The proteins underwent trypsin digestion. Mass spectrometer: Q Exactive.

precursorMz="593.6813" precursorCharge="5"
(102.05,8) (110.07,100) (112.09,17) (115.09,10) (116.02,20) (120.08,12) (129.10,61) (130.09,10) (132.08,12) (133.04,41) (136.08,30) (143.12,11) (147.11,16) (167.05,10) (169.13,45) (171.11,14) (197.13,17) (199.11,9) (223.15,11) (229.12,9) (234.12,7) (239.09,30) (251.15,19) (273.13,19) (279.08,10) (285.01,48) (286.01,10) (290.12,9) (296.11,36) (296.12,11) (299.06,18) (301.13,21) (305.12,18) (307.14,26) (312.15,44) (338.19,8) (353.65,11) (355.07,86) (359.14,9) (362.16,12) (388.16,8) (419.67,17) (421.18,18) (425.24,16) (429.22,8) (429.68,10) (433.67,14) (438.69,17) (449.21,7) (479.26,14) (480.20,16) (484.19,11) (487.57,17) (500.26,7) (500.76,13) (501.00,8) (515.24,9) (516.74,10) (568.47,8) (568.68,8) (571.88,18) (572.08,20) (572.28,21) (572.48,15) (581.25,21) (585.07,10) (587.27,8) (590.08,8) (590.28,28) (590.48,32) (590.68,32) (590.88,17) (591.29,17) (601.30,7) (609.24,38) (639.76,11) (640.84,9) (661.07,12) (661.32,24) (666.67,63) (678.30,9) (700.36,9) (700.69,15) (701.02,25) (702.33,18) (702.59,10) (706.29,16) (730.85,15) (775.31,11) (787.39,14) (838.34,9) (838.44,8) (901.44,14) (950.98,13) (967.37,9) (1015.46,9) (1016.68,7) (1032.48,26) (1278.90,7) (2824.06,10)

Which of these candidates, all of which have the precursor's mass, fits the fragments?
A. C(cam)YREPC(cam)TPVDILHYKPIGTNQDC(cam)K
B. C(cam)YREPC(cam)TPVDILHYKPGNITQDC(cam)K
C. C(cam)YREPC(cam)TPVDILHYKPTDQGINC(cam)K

Best fit: C

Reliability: very strong
Peak identities: 147.11 is y1, 307.14 is y2, 421.18 is y3, 591.29 is y5, 1032.48 is y9, 516.74 is y9(2+), 730.85 is y12(2+), 487.57 is y12(3+), 787.39 is y13(2+), 901.44 is y15(2+), 601.30 is y15(3+), 950.98 is y16(2+), 666.67 is y17(3+), 700.36 is y18(3+), 480.20 is b3, 609.24 is b4, 305.12 is b4(2+), 706.29 is b5, 353.65 is b5(2+), 433.67 is b6(2+), 967.37 is b7, 484.19 is b7(2+), 639.76 is b10(2+), 129.10 is y1-H2O, 130.09 is y1-NH3, 290.12 is y2-NH3, 572.28 is y10-NH3(2+), 296.12 is b4-H2O(2+), 133.04 is a1, 296.11 is a2, 581.25 is a4, 678.30 is a5, 590.08 is precursor-H2O(5+), 590.28 is precursor-NH3(5+), 143.12 is int. GI-CO, 169.13 is int. PV-CO, 171.11 is int. GI, 197.13 is int. PV, 199.11 is int. TP, 223.15 is int. LH-CO, 229.12 is int. DI, 251.15 is int. LH, 273.13 is int. HY-CO, 301.13 is int. HY, 312.15 is int. PVD, 359.14 is int. PC(cam)T, 388.16 is int. INC(cam), 425.24 is int. PVDI, 429.22 is int. HYK, 449.21 is int. YRE, 479.26 is int. DILH, 102.05 is immonium E, 110.07 is immonium H, 112.09 is immonium R-NH3, 136.08 is immonium Y, 590.48 is precursor-NH3(5+) 13C, 590.68 is precursor-NH3(5+) 13C2, 590.88 is precursor-NH3(5+) 13C3, 700.69 is y18(3+) 13C, 701.02 is y18(3+) 13C2